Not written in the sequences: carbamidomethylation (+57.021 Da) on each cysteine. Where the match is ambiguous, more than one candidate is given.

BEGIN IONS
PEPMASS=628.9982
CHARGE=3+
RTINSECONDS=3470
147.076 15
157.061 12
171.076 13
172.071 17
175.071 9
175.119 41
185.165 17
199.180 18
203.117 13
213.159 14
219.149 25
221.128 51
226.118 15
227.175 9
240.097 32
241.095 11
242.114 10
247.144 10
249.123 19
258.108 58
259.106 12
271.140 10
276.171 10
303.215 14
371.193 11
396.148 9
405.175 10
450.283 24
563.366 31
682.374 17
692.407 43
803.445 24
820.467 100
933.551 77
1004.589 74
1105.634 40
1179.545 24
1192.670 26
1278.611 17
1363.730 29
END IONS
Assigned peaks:
- 147.076: a(2)
- 157.061: b(2)-H2O
- 172.071: internal GN
- 175.071: b(2)
- 175.119: y(1)
- 219.149: internal FV-CO
- 221.128: internal TF-CO
- 247.144: internal FV
- 249.123: internal TF
- 258.108: b(3)-H2O
- 271.140: internal VGN
- 276.171: internal FK
- 303.215: y(2)
- 371.193: internal IQE
- 405.175: b(4)-H2O
- 450.283: y(3)
- 563.366: y(4)
- 682.374: y(12)^2
- 692.407: y(5)
- 803.445: y(6)-NH3
- 820.467: y(6)
- 933.551: y(7)
- 1004.589: y(8)
- 1105.634: y(9)
- 1192.670: y(10)
- 1363.730: y(12)
Possible identities:
#1 SSTFVGNSTAIQELFKR (99%)
Modifications: none
Elemental formula: C83H133N23O27
Share of listed intensity explained: 79%
Cleavages seen: 12 of 16
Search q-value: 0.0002
Neutral mass: 1883.973 Da
Termini: one end was not made by the enzyme
Order not fixed by the main ion series: T3-V5, G6-N7

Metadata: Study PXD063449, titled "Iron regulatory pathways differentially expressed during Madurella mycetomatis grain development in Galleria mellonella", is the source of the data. organism=Madurella mycetomatis. Sample details: strain: MM55; material: mycelia; treatment: iron limitation; time: 7 days; medium: iron-deplete yeast nitrogen base with glucose and glutamine, pH 6.5; extract: SDS lysate, FASP tryptic digest. Digestion was done with trypsin. MS2 spectra: HCD, acquired on Q Exactive.